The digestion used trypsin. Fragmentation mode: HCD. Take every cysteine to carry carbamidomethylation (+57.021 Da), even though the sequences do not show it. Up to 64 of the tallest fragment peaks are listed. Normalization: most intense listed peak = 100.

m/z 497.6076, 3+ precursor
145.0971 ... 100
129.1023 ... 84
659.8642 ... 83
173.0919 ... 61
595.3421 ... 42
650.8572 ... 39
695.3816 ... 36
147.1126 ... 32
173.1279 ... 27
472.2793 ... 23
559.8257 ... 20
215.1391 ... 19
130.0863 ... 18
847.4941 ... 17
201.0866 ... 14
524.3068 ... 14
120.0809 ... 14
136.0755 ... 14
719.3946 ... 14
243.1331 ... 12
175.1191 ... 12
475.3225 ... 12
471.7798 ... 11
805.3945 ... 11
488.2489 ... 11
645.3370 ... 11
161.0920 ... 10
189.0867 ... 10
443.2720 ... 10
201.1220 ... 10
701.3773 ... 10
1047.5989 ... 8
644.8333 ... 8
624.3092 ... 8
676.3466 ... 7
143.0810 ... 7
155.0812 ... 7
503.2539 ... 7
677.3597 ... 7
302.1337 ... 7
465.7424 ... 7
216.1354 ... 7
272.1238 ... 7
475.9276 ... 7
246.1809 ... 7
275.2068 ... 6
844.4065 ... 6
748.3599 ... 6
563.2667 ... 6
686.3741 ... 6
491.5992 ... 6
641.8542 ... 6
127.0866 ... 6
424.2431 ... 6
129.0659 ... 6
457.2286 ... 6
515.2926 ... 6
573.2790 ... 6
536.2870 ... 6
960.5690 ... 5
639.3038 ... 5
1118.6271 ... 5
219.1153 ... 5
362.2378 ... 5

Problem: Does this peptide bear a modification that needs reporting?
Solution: No, nothing to report.

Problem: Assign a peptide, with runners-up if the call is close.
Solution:
1. TAEAASLKEDLSKK	near certain, 99%

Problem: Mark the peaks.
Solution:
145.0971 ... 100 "a2"
129.1023 ... 84 "y1-H2O"
659.8642 ... 83 "y12++"
173.0919 ... 61 "b2"
595.3421 ... 42 "y11++"
650.8572 ... 39 "y12-H2O++"
695.3816 ... 36 "y13++"
147.1126 ... 32 "y1"
173.1279 ... 27 "int(SL-CO)"
472.2793 ... 23 "y8-NH3++"
559.8257 ... 20 "y10++"
215.1391 ... 19 "none"
130.0863 ... 18 "y1-NH3"
847.4941 ... 17 "y7"
201.0866 ... 14 "int(AE)"
524.3068 ... 14 "y9++"
120.0809 ... 14 "none"
136.0755 ... 14 "none"
719.3946 ... 14 "y6"
243.1331 ... 12 "none"
175.1191 ... 12 "none"
475.3225 ... 12 "y4"
471.7798 ... 11 "y8-H2O++"
805.3945 ... 11 "none"
488.2489 ... 11 "none"
645.3370 ... 11 "none"
161.0920 ... 10 "none"
189.0867 ... 10 "none"
443.2720 ... 10 "none"
201.1220 ... 10 "int(SL)"
701.3773 ... 10 "y6-H2O"
1047.5989 ... 8 "y9"
644.8333 ... 8 "none"
624.3092 ... 8 "none"
676.3466 ... 7 "none"
143.0810 ... 7 "int(AA)"
155.0812 ... 7 "b2-H2O"
503.2539 ... 7 "none"
677.3597 ... 7 "none"
302.1337 ... 7 "b3"
465.7424 ... 7 "none"
216.1354 ... 7 "int(SK)"
272.1238 ... 7 "int(AEA)"
475.9276 ... 7 "none"
246.1809 ... 7 "none"
275.2068 ... 6 "y2"
844.4065 ... 6 "none"
748.3599 ... 6 "none"
563.2667 ... 6 "none"
686.3741 ... 6 "y13-H2O++"
491.5992 ... 6 "p-H2O+++"
641.8542 ... 6 "none"
127.0866 ... 6 "none"
424.2431 ... 6 "y7++"
129.0659 ... 6 "none"
457.2286 ... 6 "none"
515.2926 ... 6 "y9-H2O++"
573.2790 ... 6 "none"
536.2870 ... 6 "none"
960.5690 ... 5 "y8"
639.3038 ... 5 "none"
1118.6271 ... 5 "y10"
219.1153 ... 5 "none"
362.2378 ... 5 "y3"

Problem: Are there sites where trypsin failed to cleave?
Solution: Yes, 2; the enzyme did not cut after K8 and K13.

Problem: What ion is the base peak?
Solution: The ion observed at m/z 145.0971 is a2. It represents the first 2 residues (TA), charge 1+, minus CO.

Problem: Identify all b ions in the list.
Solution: b2 and b3.

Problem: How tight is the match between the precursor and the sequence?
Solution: The computed m/z is 497.6069; the error is therefore +1.5 ppm.